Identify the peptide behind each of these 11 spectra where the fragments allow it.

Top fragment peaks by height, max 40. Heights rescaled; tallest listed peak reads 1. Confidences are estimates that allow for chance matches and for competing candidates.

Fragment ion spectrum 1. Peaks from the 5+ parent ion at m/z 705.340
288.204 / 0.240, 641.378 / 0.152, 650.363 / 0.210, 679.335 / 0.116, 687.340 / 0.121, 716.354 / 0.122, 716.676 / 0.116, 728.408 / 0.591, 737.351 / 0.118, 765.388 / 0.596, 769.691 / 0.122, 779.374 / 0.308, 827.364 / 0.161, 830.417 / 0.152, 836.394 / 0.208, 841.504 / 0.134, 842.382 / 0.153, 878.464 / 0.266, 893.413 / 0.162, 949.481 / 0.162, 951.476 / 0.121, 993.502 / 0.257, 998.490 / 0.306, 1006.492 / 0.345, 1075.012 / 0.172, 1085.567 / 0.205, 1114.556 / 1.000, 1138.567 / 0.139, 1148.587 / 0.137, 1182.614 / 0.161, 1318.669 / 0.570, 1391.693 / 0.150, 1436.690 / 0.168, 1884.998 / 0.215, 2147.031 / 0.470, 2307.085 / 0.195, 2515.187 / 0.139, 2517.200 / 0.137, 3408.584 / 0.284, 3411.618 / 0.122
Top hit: LGVGEHADVAGPIC(+57.02)PEDKTEEPDLDIDAEFRK
ID confidence: fairly high
Cleavages seen: 11 of 31
Measured neutral mass: 3521.664 Da
Residues the ladder does not order: L1-D8, V9-A10, P12-I13, E16-E21, P22-L24, A28-K32
Explained peaks: 650.363 -> y5; 716.354 -> y18+++; 737.351 -> b15++; 765.388 -> y6; 769.691 -> y19+++; 779.374 -> b8; 878.464 -> y7; 949.481 -> b10; 993.502 -> y8; 1006.492 -> b11; 1318.669 -> y11; 2147.031 -> y18; 2307.085 -> y19; 2517.200 -> y21

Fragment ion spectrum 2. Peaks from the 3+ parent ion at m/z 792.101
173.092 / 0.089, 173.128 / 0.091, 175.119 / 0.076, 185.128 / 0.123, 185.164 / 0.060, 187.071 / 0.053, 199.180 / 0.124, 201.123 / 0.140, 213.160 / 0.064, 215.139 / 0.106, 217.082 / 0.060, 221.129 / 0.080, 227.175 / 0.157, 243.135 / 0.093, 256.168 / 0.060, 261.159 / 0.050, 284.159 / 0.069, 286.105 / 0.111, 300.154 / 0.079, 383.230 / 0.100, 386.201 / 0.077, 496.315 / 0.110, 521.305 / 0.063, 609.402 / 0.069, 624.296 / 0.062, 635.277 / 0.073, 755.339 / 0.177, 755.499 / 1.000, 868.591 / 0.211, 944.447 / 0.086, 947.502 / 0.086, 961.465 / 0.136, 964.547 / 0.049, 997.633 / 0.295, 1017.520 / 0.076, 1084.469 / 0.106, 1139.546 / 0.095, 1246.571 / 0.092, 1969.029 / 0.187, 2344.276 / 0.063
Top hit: VSAQNQYGISESLEIPSVVIIK
ID confidence: low
Measured neutral mass: 2373.281 Da
Explained peaks: 284.159 -> int(PSV); 383.230 -> int(PSVV); 386.201 -> b4; 496.315 -> int(PSVVI); 755.499 -> y7; 868.591 -> y8; 944.447 -> b9-NH3; 961.465 -> b9; 997.633 -> y9; 1246.571 -> b12-H2O

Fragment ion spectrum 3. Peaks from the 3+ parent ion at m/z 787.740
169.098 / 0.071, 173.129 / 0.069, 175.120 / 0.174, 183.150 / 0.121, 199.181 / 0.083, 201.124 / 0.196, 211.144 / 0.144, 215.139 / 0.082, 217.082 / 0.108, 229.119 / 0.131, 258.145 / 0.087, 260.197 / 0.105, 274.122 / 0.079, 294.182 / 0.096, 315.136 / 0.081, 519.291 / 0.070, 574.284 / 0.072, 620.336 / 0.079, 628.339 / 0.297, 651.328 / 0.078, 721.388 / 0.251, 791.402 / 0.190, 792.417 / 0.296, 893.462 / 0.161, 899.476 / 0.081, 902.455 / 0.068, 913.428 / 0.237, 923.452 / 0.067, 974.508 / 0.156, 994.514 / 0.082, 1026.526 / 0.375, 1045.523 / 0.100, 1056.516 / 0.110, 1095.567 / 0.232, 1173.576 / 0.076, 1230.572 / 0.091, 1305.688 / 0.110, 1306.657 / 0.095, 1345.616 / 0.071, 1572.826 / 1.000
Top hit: QWPFLSEPAPITTTATTVSSAR
ID confidence: fairly high
Cleavages seen: 9 of 21
Measured neutral mass: 2360.198 Da
Residues the ladder does not order: Q1-A9, P10-I11, V18-A21
Explained peaks: 175.120 -> y1; 519.291 -> y5; 574.284 -> int(PFLSE); 620.336 -> y6; 721.388 -> y7; 792.417 -> y8; 893.462 -> y9; 994.514 -> y10; 1056.516 -> b9; 1095.567 -> y11; 1305.688 -> y13

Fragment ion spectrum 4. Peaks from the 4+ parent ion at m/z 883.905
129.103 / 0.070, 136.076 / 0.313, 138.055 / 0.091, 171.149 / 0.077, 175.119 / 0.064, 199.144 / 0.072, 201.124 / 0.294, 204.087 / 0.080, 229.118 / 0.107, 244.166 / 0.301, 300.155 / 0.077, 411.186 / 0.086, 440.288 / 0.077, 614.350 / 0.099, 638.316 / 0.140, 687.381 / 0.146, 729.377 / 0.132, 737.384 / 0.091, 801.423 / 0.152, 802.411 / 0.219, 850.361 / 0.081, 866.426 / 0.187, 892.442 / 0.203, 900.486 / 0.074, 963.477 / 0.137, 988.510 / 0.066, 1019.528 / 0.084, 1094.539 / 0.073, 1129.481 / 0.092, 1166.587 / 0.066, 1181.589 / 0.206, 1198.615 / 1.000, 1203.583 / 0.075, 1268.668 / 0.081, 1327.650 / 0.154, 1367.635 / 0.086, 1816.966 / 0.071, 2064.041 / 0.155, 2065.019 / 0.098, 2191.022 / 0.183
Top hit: DLGDGTYQVEYTPYEEGTHSVEVAYDSSPVPK
ID confidence: fairly high
Cleavages seen: 9 of 31
Measured neutral mass: 3531.591 Da
Residues the ladder does not order: D1-L2, G3-Q8, V9-T12, P13-V23, P29-V30, P31-K32
Explained peaks: 129.103 -> y1-H2O; 136.076 -> immonium Y; 201.124 -> a2; 229.118 -> b2; 244.166 -> y2; 300.155 -> int(EVA); 440.288 -> y4; 614.350 -> y6; 729.377 -> y7; 850.361 -> b8; 892.442 -> y8; 963.477 -> y9; 2191.022 -> y20

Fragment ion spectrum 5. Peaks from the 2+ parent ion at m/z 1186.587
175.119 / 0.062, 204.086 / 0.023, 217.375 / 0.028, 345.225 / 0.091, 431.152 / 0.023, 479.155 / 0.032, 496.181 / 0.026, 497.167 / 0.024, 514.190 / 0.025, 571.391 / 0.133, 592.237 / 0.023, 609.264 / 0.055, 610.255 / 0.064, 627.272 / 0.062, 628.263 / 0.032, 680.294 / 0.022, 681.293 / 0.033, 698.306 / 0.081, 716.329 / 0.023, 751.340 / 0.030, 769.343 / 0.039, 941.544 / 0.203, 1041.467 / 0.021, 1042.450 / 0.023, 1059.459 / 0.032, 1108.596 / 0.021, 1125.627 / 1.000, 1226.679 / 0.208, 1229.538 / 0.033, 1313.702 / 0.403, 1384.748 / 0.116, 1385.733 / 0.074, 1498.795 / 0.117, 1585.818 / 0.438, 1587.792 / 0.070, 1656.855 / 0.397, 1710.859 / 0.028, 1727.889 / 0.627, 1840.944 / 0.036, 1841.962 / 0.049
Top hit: GGDNSTIAASNASTPSPSADLLGLR
ID confidence: high
Cleavages seen: 13 of 24
Measured neutral mass: 2371.159 Da
Residues the ladder does not order: G1-S5, T6-I7, P15-S16, P17-D20, G23-L24
Explained peaks: 175.119 -> y1; 345.225 -> y3; 431.152 -> b5; 514.190 -> b6-H2O; 571.391 -> y5; 627.272 -> b7-H2O; 628.263 -> b7-NH3; 698.306 -> b8-H2O; 716.329 -> b8; 769.343 -> b9-H2O; 941.544 -> y9; 1041.467 -> b12-H2O; 1042.450 -> b12-NH3; 1059.459 -> b12; 1108.596 -> y11-NH3; 1125.627 -> y11; 1226.679 -> y12; 1229.538 -> b14-H2O; 1313.702 -> y13; 1384.748 -> y14; 1498.795 -> y15; 1585.818 -> y16; 1656.855 -> y17; 1710.859 -> y18-NH3; 1727.889 -> y18

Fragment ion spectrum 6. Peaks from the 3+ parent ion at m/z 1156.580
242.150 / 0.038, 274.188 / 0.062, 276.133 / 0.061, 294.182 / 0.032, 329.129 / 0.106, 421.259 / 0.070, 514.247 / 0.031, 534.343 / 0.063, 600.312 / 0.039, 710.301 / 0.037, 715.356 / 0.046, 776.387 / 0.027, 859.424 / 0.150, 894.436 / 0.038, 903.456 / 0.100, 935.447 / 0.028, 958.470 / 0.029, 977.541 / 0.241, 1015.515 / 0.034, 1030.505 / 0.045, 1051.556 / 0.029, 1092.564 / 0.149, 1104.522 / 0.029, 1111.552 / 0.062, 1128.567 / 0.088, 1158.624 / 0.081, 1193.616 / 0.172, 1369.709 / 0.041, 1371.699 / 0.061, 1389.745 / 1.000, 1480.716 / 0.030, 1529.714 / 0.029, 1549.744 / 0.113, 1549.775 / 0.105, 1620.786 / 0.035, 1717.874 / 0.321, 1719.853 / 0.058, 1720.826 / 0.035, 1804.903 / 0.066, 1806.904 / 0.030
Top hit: GLPFNATAEQVLQFFSPAC(+57.02)PVTDGSEGILFVR
ID confidence: fairly high
Cleavages seen: 14 of 31
Measured neutral mass: 3466.718 Da
Residues the ladder does not order: G1-A6, T7-V11, L12-Q13, P20-V21, G24-I28, V31-R32
Explained peaks: 242.150 -> int(LQ); 274.188 -> y2; 276.133 -> int(QF); 329.129 -> int(PAC(+57.02)); 421.259 -> y3; 534.343 -> y4; 600.312 -> b6; 859.424 -> y16++; 894.436 -> y17-NH3++; 977.541 -> y9; 1092.564 -> y10; 1111.552 -> b11-NH3; 1128.567 -> b11; 1193.616 -> y11; 1369.709 -> b13; 1389.745 -> y13; 1549.775 -> y14; 1620.786 -> y15; 1717.874 -> y16; 1804.903 -> y17

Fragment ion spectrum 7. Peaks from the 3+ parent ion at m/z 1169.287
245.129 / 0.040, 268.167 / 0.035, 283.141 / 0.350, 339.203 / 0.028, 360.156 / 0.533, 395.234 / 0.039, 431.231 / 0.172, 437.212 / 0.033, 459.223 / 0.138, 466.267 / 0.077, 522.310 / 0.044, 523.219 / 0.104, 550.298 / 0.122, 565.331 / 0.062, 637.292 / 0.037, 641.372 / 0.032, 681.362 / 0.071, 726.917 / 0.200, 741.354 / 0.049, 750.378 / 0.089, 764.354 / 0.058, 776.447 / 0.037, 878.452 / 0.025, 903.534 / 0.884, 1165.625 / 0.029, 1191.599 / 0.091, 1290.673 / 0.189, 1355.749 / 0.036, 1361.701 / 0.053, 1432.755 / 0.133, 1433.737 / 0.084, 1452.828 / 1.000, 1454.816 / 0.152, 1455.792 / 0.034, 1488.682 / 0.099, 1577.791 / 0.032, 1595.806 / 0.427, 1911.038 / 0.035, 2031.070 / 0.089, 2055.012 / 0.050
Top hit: YGVGPYITSGPVVAAYPFDVPGQPGIPQIVAFTK
ID confidence: fairly high
Cleavages seen: 14 of 33
Measured neutral mass: 3504.839 Da
Residues the ladder does not order: Y1-Y6, T8-V12, P17-D19, G22-I26, P27-I29, F32-K34
Explained peaks: 245.129 -> int(PF); 268.167 -> int(PGI); 283.141 -> int(PGQ); 339.203 -> int(IPQ); 360.156 -> int(PFD); 395.234 -> y3; 431.231 -> int(GPYI); 437.212 -> int(PGQPG); 459.223 -> int(PFDV); 466.267 -> y4; 523.219 -> int(YPFD); 550.298 -> int(PGQPGI); 565.331 -> y5; 637.292 -> b6; 641.372 -> y12-NH3++; 726.917 -> y14++; 750.378 -> b7; 776.447 -> y15++; 903.534 -> y8; 1191.599 -> b12; 1290.673 -> b13; 1355.749 -> y13; 1361.701 -> b14; 1432.755 -> b15; 1452.828 -> y14; 1577.791 -> b16-H2O; 1595.806 -> b16; 1911.038 -> y18

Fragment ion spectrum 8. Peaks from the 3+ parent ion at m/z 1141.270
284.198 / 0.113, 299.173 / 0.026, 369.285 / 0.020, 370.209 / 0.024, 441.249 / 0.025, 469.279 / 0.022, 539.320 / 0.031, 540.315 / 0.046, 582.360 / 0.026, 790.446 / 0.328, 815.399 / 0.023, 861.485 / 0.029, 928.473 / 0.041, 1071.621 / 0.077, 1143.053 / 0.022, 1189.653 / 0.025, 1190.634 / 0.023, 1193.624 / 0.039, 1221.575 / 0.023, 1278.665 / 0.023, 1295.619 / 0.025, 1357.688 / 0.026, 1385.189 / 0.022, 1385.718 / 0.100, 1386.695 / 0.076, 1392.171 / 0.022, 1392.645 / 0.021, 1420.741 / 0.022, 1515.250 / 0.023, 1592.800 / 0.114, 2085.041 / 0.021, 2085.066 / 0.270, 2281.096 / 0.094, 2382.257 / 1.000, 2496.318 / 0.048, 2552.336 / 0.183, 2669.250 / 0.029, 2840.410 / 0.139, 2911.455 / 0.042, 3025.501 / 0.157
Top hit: VIAINAAGC(+57.02)GLPSLPSDIVAC(+57.02)RDPIAPPGPPTPK
ID confidence: fairly high
Cleavages seen: 12 of 33
Measured neutral mass: 3420.788 Da
Residues the ladder does not order: V1-A3, G8-C9, G10-L11, P12-L14, P15-D23, P24-I25, P27-G29, P30-K34
Explained peaks: 284.198 -> b3; 299.173 -> int(AIN); 370.209 -> int(AINA); 539.320 -> y5; 582.360 -> b6; 790.446 -> y8; 861.485 -> y9; 1071.621 -> y11; 1385.189 -> y27++; 1420.741 -> y28++; 2085.066 -> y20; 2382.257 -> y23; 2552.336 -> y25; 2840.410 -> y28; 2911.455 -> y29; 3025.501 -> y30

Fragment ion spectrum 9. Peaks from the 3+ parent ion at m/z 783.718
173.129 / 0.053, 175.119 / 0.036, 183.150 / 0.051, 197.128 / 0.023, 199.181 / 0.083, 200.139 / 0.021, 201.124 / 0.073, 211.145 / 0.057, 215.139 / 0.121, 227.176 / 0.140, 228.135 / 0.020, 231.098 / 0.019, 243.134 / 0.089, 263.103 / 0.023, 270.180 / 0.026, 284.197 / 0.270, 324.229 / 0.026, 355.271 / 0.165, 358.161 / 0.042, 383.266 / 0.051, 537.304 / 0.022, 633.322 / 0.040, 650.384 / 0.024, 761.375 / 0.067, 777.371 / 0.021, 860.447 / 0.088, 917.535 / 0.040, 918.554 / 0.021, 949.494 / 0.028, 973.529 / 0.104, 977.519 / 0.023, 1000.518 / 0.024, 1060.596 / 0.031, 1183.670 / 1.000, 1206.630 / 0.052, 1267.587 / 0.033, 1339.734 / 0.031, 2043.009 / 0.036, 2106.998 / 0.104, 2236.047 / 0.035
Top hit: IEDMAM(+15.99)MTHLNEPAVLYNLK
ID confidence: very low
Not ruled out: IEDMAMM(+15.99)THLNEPAVLYNLK (very low); IEDM(+15.99)AMMTHLNEPAVLYNLK (very low)
Positional isomers that this scan does not fully resolve.
Measured neutral mass: 2348.132 Da
Explained peaks (first sequence): 215.139 -> a2; 243.134 -> b2; 358.161 -> b3; 537.304 -> y4; 650.384 -> y5; 2043.009 -> y18-CH4SO; 2106.998 -> y18; 2236.047 -> y19

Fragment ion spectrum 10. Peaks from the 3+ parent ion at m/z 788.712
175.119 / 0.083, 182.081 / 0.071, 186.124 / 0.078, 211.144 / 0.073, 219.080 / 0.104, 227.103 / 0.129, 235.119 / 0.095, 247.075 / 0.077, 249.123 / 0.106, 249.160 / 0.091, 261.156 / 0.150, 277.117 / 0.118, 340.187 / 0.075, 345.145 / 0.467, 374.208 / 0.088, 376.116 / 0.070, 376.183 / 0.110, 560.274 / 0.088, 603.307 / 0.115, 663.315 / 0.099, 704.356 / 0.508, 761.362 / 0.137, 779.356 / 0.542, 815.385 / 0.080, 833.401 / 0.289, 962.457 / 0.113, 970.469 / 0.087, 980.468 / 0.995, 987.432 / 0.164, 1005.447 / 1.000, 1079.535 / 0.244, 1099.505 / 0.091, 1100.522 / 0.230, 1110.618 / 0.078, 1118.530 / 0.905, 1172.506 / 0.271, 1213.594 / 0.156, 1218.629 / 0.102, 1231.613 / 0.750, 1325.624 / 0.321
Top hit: VSTTYNLYDDLVFETNLDNK
ID confidence: fairly high
Cleavages seen: 8 of 19
Measured neutral mass: 2363.114 Da
Residues the ladder does not order: V1-D10, N16-L17, N19-K20
Explained peaks: 261.156 -> y2; 376.183 -> y3; 603.307 -> y5; 704.356 -> y6; 815.385 -> y7-H2O; 833.401 -> y7; 962.457 -> y8-H2O; 980.468 -> y8; 1079.535 -> y9; 1172.506 -> b10

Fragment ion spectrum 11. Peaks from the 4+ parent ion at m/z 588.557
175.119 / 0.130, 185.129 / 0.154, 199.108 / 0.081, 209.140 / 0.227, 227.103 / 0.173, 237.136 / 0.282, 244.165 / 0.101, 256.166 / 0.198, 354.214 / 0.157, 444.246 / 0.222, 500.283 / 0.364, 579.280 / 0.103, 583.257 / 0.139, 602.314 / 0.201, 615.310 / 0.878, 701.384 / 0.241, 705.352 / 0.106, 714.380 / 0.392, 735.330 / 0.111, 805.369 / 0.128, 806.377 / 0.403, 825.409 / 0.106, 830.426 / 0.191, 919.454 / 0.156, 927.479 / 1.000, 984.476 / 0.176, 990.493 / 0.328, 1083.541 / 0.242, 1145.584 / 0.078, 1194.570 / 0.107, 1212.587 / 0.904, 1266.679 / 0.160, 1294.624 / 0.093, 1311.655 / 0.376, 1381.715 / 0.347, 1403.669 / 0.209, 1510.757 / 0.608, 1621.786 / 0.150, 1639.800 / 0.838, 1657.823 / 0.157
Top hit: KRPEEEGSAVEVIPEVSAPAEK
ID confidence: fairly high
Cleavages seen: 9 of 21
Measured neutral mass: 2350.199 Da
Residues the ladder does not order: K1-A9, S17-A18, P19-K22
Explained peaks: 444.246 -> y4; 602.314 -> y6; 701.384 -> y7; 830.426 -> y8; 927.479 -> y9; 984.476 -> b9; 1083.541 -> b10; 1194.570 -> b11-H2O; 1212.587 -> b11; 1294.624 -> b12-NH3; 1311.655 -> b12

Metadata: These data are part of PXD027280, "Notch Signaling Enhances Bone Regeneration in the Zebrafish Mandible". Sample origin: Danio rerio. Proteolytic enzyme: trypsin. Instrument | Q Exactive HF. Fragment peaks have been charge-reduced to 1+ wherever their charge could be determined.